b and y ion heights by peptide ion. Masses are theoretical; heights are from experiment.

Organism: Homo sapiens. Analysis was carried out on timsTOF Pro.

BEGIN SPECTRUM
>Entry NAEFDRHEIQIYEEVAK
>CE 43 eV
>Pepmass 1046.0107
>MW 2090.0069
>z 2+
mz|RA|Annotation
575.304|437|y5
733.326|593|b6
738.367|734|y6
851.451|999|y7
1112.512|890|b9
1240.571|749|b10
END SPECTRUM

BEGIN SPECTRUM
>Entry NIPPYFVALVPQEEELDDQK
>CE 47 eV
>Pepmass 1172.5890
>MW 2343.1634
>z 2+
mz|RA|Annotation
228.134|365|b2
275.171|412|y2
325.187|698|b3
390.198|386|y3
422.240|365|b4
505.225|624|y4
585.303|307|b5
618.309|613|y5
732.372|698|b6
747.352|349|y6
831.440|719|b7
876.395|180|y7
902.477|840|b8
1005.437|106|y8
1015.561|486|b9
1114.630|745|b10
1230.548|999|y10
1329.617|227|y11
1442.701|137|y12
1513.738|391|y13
END SPECTRUM

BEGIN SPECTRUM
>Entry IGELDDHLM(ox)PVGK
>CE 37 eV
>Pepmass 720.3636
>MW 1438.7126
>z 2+
mz|RA|Annotation
204.134|999|y2
300.155|581|b3
303.203|546|y3
400.255|325|y4
413.239|569|b4
547.291|116|y5
643.293|593|b6
780.352|674|b7
1040.472|116|b9
1236.593|441|b11
END SPECTRUM

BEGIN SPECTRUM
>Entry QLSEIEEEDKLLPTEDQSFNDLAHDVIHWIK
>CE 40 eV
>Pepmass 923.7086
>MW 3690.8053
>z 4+
mz|RA|Annotation
242.150|458|b2
329.182|464|b3
446.276|321|y3
458.225|482|b4
524.290|999|y8 2+
559.809|416|y9 2+
571.309|220|b5
583.335|268|y4
601.283|470|b10 2+
616.351|482|y10 2+
657.825|541|b11 2+
700.351|65|b6
714.367|416|b12 2+
730.886|321|y12 2+
795.488|458|y6
804.420|535|y13 2+
829.394|59|b7
847.936|369|y14 2+
910.515|327|y7
911.965|452|y15 2+
969.479|511|y16 2+
1034.000|315|y17 2+
1073.463|65|b9
1084.524|238|y18 2+
1116.531|321|b19 2+
1118.611|119|y9
1133.050|523|y19 2+
1189.592|345|y20 2+
1201.558|59|b10
1231.695|71|y10
1246.134|458|y21 2+
1310.182|291|y22 2+
1314.642|184|b11
1427.726|178|b12
END SPECTRUM

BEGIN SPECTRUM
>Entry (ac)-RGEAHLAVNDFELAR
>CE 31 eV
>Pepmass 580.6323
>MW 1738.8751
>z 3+
mz|RA|Annotation
246.156|229|y2
256.140|293|b2
297.143|208|b5 2+
318.179|181|y5 2+
353.685|377|b6 2+
359.240|202|y3
385.183|175|b3
389.204|637|b7 2+
438.738|169|b8 2+
456.220|570|b4
488.283|97|y4
495.759|181|b9 2+
553.273|187|b10 2+
593.279|999|b5
626.807|211|b11 2+
635.351|145|y5
678.357|190|y12 2+
691.328|223|b12 2+
706.363|33|b6
750.378|211|y6
777.400|154|b7
864.421|253|y7
876.469|154|b8
963.489|148|y8
990.512|142|b9
1034.526|133|y9
1147.611|284|y10
1381.650|69|b12
END SPECTRUM

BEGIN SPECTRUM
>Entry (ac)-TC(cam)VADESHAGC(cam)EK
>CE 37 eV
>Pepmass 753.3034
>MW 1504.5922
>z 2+
mz|RA|Annotation
276.155|174|y2
304.096|999|b2
403.165|474|b3
436.186|296|y3
474.202|296|b4
493.208|398|y4
564.245|893|y5
589.229|504|b5
701.304|520|y6
718.271|245|b6
788.336|432|y7
805.303|42|b7
917.378|254|y8
942.362|182|b8
1013.399|216|b9
1032.405|855|y9
1070.421|97|b10
1103.442|898|y10
1202.511|237|y11
1362.541|47|y12
END SPECTRUM

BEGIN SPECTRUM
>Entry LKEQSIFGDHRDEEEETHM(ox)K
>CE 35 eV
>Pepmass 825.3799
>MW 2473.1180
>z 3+
mz|RA|Annotation
242.186|644|b2
294.148|821|y2
499.287|666|b4
586.320|244|b5
656.344|999|b11 2+
699.404|644|b6
728.810|366|y11 2+
790.340|588|y6
814.834|544|y13 2+
888.368|555|y14 2+
944.910|278|y15 2+
1018.520|311|b9
1022.466|588|b17 2+
1052.455|977|y17 2+
1116.977|788|y18 2+
1164.514|122|b19 2+
END SPECTRUM

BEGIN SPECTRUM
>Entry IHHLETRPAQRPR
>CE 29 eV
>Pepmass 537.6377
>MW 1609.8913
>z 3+
mz|RA|Annotation
251.150|497|b2
272.172|408|y2
528.291|296|b9 2+
555.810|349|y9 2+
612.352|502|y10 2+
630.336|337|b5
680.881|999|y11 2+
724.421|59|y6
END SPECTRUM

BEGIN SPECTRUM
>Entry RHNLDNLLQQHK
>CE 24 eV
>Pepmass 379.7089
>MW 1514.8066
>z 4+
mz|RA|Annotation
204.609|999|b3 2+
284.172|357|y2
294.167|357|b2
318.664|132|b5 2+
408.210|668|b3
412.230|470|y3
540.289|377|y4
636.321|569|b5
653.373|159|y5
750.364|364|b6
766.457|73|y6
863.448|271|b7
END SPECTRUM

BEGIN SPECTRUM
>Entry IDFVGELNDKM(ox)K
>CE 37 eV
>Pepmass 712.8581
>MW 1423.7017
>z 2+
mz|RA|Annotation
229.118|284|b2
294.148|578|y2
376.187|486|b3
422.243|999|y3
475.255|632|b4
537.270|495|y4
651.313|339|y5
661.319|623|b6
764.397|605|y6
893.440|302|y7
950.461|641|y8
1049.530|440|y9
1196.598|385|y10
END SPECTRUM

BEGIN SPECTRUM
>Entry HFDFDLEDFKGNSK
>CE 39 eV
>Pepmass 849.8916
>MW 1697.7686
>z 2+
mz|RA|Annotation
285.135|999|b2
348.188|549|y3
400.162|756|b3
405.209|666|y4
533.304|540|y5
547.230|549|b4
662.257|522|b5
680.373|774|y6
795.400|531|y7
904.384|531|b7
924.442|243|y8
1019.411|387|b8
1152.553|549|y10
1294.574|306|b10
1299.622|378|y11
1414.649|189|y12
END SPECTRUM